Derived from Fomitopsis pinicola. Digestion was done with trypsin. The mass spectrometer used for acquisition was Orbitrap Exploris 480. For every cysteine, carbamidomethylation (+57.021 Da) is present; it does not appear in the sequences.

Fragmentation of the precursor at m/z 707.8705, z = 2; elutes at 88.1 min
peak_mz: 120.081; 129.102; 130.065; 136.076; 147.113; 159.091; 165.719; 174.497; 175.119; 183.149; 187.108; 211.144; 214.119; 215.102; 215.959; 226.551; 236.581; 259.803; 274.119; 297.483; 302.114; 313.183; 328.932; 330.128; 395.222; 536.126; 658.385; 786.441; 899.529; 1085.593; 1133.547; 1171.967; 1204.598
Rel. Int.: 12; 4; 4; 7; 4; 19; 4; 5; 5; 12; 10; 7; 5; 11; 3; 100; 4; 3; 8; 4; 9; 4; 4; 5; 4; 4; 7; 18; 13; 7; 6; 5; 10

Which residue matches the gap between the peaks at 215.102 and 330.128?
Gap 115.026: aspartate (D), residue mass 115.027.

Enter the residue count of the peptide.
The peptide has 12 residues.

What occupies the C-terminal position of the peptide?
Arginine (R).

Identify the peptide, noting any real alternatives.
DVDWIQVELAAR (confidence 99%)

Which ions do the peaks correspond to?
159.091 = imm. W, 175.119 = y1, 187.108 = a2, 215.102 = b2, 330.128 = b3, 658.385 = y6, 786.441 = y7, 899.529 = y8, 1085.593 = y9